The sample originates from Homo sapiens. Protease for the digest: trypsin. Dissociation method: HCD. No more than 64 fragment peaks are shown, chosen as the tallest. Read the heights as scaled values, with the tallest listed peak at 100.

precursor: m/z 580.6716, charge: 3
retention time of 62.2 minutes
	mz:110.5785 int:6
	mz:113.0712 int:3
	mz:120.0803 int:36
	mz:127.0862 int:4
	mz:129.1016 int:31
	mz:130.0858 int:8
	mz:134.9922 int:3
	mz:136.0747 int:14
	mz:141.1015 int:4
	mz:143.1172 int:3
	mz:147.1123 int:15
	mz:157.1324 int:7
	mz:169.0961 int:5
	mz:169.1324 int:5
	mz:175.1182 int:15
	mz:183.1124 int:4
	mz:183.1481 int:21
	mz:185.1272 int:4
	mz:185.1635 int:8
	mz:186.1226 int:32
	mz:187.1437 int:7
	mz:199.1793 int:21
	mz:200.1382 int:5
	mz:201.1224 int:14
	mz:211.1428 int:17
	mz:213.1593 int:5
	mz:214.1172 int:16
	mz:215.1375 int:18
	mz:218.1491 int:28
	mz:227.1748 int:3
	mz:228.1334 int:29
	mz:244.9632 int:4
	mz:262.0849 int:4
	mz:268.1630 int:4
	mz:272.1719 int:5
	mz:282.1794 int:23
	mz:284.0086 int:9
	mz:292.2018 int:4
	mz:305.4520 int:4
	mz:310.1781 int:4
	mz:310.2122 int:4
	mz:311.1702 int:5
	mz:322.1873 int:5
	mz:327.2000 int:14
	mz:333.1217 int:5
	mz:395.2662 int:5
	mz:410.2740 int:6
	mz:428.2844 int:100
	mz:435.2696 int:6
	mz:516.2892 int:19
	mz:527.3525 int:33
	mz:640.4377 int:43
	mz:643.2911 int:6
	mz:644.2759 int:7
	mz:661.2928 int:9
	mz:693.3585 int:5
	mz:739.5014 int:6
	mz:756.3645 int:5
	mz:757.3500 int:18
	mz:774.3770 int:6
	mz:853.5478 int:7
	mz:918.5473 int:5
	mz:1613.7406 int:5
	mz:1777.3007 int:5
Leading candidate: LNM[+15.9949]ANTLINVIVPLAK [near certain]
Chemical formula: C78H138N20O22S | Calculated mass: 1739.0015 Da | Matched intensity: 74% | Bonds covered: 10 of 15 | Measured neutral mass: 1738.993 Da
Ion assignments:
ion	m/z
y1+	147.1123
y2+	218.1491
y4+	428.2844
y5+	527.3525
y6+	640.4377
y7+	739.5014
y8+	853.5478
b2+	228.1334
b6+	661.2928
b7+	774.3770
y1-H2O+	129.1016
y1-NH3+	130.0858
y2-NH3+	201.1224
y4-H2O+	410.2740
b3-CH4SO+	311.1702
b7-H2O+	756.3645
b7-NH3+	757.3500
a2+	200.1382
internal LA-CO	157.1324
internal PL-CO	183.1481
internal LA	185.1272
internal VI-CO	185.1635
internal NV-CO	186.1226
internal TL-CO	187.1437
internal LI-CO	199.1793
internal PL	211.1428
internal VI	213.1593
internal NV	214.1172
internal TL	215.1375
internal LI	227.1748
internal NM[+15.9949]	262.0849
internal PLA	282.1794
internal IVP	310.2122
internal INV	327.2000
internal NM[+15.9949]A	333.1217